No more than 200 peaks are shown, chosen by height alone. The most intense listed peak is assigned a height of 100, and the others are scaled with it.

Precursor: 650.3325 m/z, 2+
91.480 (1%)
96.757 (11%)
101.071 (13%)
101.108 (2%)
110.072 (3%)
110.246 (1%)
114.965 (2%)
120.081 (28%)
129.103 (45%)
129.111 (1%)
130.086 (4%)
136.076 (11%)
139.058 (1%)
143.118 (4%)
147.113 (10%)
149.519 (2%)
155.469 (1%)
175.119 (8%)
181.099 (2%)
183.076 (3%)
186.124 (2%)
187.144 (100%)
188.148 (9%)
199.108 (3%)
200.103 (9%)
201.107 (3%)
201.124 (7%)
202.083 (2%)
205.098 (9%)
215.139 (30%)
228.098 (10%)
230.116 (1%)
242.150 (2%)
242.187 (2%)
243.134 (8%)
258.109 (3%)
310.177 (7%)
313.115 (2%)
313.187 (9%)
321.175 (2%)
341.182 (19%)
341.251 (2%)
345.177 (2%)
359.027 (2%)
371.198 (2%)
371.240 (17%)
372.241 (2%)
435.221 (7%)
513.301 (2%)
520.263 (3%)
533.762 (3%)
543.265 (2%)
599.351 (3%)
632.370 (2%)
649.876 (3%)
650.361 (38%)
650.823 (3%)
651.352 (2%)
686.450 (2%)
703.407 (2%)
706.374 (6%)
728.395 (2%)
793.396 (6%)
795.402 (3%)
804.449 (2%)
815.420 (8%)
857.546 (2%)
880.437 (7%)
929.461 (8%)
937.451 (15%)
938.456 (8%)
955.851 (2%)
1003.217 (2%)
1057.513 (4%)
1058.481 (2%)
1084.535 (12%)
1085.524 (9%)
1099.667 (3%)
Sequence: LEQNSELDPVR
Confidence in the match: fairly high, 95%
Other possibilities: none found
Formula: C54H90N16O21
Explained intensity: 18%
Cleavages seen: 7 of 10
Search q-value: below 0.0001
Protein: Superoxide dismutase copper/zinc binding domain-containing protein (TRIADDRAFT_58654, B3S3A9)
Precursor neutral mass: 1298.650 Da
Stretches of unproven order: L1-E2, L7-D8, P9-V10
Fragment ions: 101.071 imm. Q | 175.119 y1 | 215.139 a2 | 243.134 b2 | 371.198 b3 | 371.240 y3 | 372.241 y3 isotope | 520.263 y9-H2O++ | 599.351 y5 | 728.395 y6 | 815.420 y7 | 929.461 y8 | 1057.513 y9
Probable second peptide in the scan: TIFGSSGTINSSK (2+), giving 147.113 y1 | 321.175 y3 | 435.221 y4 | 706.374 y7 | 880.437 y9

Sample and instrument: The analysed material came from Trichoplax sp. H2. Experimental condition: material: whole animals. Enzyme used for proteolysis: trypsin. Run on Q Exactive, fragmented with HCD.